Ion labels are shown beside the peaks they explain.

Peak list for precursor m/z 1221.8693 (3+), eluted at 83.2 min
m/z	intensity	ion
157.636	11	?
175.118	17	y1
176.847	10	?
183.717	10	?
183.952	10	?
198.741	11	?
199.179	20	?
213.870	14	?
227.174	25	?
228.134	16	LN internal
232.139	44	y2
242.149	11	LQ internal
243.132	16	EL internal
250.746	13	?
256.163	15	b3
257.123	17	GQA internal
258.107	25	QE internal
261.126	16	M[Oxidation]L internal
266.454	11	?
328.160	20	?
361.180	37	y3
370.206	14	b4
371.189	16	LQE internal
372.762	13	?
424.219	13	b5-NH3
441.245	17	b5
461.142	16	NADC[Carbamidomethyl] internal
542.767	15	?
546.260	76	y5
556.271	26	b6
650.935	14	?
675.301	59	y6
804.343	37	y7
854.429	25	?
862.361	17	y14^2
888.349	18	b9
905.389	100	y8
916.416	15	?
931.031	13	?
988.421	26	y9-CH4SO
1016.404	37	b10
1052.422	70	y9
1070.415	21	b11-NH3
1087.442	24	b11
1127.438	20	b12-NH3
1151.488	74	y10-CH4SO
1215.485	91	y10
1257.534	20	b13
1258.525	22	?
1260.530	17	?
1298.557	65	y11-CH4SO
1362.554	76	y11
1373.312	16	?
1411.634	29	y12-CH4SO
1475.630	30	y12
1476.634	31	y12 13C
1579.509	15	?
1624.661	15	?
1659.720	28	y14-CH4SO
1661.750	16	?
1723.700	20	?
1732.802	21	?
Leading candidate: AALNADC[Carbamidomethyl]DGQAGLQELAGNATM[Oxidation]LFYM[Oxidation]TEEGQEGR [0.99]
Formula: C150H235N43O58S3
Monoisotopic mass: 3662.5923 Da
Error: -1.7 ppm
Matched intensity: 76%
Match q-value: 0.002

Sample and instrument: The peptides result from digestion with trypsin. Setup: Orbitrap Fusion Lumos, HCD.